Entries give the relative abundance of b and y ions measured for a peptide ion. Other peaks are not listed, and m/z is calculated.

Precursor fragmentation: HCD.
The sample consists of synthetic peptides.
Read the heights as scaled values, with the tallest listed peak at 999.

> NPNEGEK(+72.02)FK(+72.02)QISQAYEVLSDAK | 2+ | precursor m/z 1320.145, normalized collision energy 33
147.113	118	y1
212.103	536	b2
218.150	556	y2
326.146	143	b3
333.177	257	y3
420.209	710	y4
455.188	245	b4
512.210	68	b5
533.293	854	y5
632.361	543	y6
641.253	295	b6
761.404	409	y7
841.369	283	b7
924.467	470	y8
988.437	173	b8
995.504	496	y9
1123.563	199	y10
1188.553	154	b9
1210.595	999	y11
1211.574	564	b20²⁺
1263.124	78	y21²⁺
1316.612	122	b10
1323.679	446	y12
1429.696	90	b11
1451.738	375	y13
1651.854	262	y14
1798.922	197	y15

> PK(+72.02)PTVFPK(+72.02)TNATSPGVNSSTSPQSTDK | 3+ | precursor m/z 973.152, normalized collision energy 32
147.113	183	y1
262.140	95	y2
298.176	999	b2
363.187	37	y3
450.219	181	y4
520.295	36	b8²⁺
576.262	7	y11²⁺
595.345	303	b5
663.359	280	b11²⁺
675.331	537	y6
702.834	442	y14²⁺
713.882	21	b12²⁺
742.413	866	b6
746.350	130	y15²⁺
762.363	139	y7
834.436	6	b15²⁺
863.411	123	y8
889.414	19	y18²⁺
950.443	170	y9
1037.475	56	y10
1039.582	80	b8
1151.517	423	y11
1250.586	45	y12
1254.673	251	b10
1307.607	52	y13
1325.710	10	b11
1404.660	548	y14
1426.758	50	b12
1491.692	63	y15
1513.790	42	b13
1592.740	15	y16
1878.868	13	y19

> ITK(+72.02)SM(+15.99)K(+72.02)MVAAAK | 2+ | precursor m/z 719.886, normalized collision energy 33
147.113	395	y1
215.139	194	b2
218.150	395	y2
289.187	388	y3
360.224	561	y4
415.255	68	b3
459.293	366	y5
590.333	274	y6
612.820	252	y10²⁺
663.344	146	y11²⁺
790.449	312	y7
937.485	251	y8
980.479	75	b7
1024.517	999	y9
1224.633	301	y10
1325.680	96	y11

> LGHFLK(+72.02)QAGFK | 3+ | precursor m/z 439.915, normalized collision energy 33
147.113	887	y1
171.113	32	b2
294.181	443	y2
308.172	944	b3
351.203	754	y3
375.711	32	y6²⁺
384.724	87	b6²⁺
422.240	999	y4
455.240	848	b4
550.298	364	y5
568.324	820	b5
574.317	26	y9²⁺
602.827	59	y10²⁺
750.414	236	y6
768.440	233	b6
863.499	142	y7
896.499	47	b7
1010.567	269	y8

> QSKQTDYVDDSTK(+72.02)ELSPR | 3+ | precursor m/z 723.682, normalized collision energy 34
175.119	380	y1
216.098	47	b2
272.172	553	y2
359.204	680	y3
472.251	66	b4
472.288	837	y4
601.330	999	y5

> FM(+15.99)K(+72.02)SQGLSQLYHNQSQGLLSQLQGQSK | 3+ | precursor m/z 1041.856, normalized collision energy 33
147.113	146	y1
181.605	222	y3²⁺
234.145	332	y2
295.111	999	b2
362.203	159	y3
419.225	993	y4
495.227	655	b3
547.283	452	y5
660.367	607	y6
788.426	394	y7
875.458	980	y8
876.953	226	y16²⁺
988.542	513	y9
1122.572	181	y20²⁺
1158.648	535	y11
1207.625	214	y22²⁺
1315.170	415	y24²⁺
1373.738	334	y13
1615.840	256	y15

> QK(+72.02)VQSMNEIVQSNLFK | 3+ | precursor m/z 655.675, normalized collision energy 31
147.113	198	y1
204.136	19	y3²⁺
261.158	96	y4²⁺
278.658	32	b4²⁺
294.181	339	y2
322.174	39	b5²⁺
329.182	278	b2
387.694	13	b6²⁺
407.265	110	y3
418.237	79	y7²⁺
428.250	264	b3
444.716	36	b7²⁺
474.779	20	y8²⁺
509.237	230	b8²⁺
521.308	118	y4
556.309	179	b4
565.779	74	b9²⁺
608.340	419	y5
615.313	18	b10²⁺
643.341	263	b5
679.343	20	b11²⁺
722.859	10	b12²⁺
736.399	601	y6
774.381	152	b6
779.880	7	b13²⁺
835.467	999	y7
888.424	106	b7
918.980	23	y15²⁺
948.551	264	y8
1017.467	242	b8
1077.594	73	y9
1130.551	44	b9
1191.637	70	y10
1229.620	3	b10

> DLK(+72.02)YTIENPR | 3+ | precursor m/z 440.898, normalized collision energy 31
136.589	17	y2²⁺
175.119	179	y1
193.611	10	y3²⁺
215.121	89	b3²⁺
229.118	64	b2
272.172	280	y2
296.652	3	b4²⁺
314.674	13	y5²⁺
386.215	330	y3
403.718	4	b6²⁺
429.234	476	b3
446.730	2	y7²⁺
515.257	999	y4
546.788	9	y8²⁺
592.298	66	b4
628.341	137	y5
693.345	93	b5
729.389	29	y6
806.429	5	b6
892.452	6	y7
935.472	15	b7
1092.568	2	y8

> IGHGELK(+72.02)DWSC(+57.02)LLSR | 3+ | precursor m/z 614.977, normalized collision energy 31
171.113	325	b2
175.119	933	y1
262.151	999	y2
308.172	199	b3
365.193	8	b4
375.235	531	y3
404.222	220	b7²⁺
461.735	300	b8²⁺
488.319	507	y4
494.236	328	b5
554.775	108	b9²⁺
598.291	185	b10²⁺
607.320	426	b6
735.382	13	y6
739.869	40	y11²⁺
807.436	290	b7
836.909	9	y13²⁺
922.463	637	b8
1036.488	28	y8
1195.574	6	b10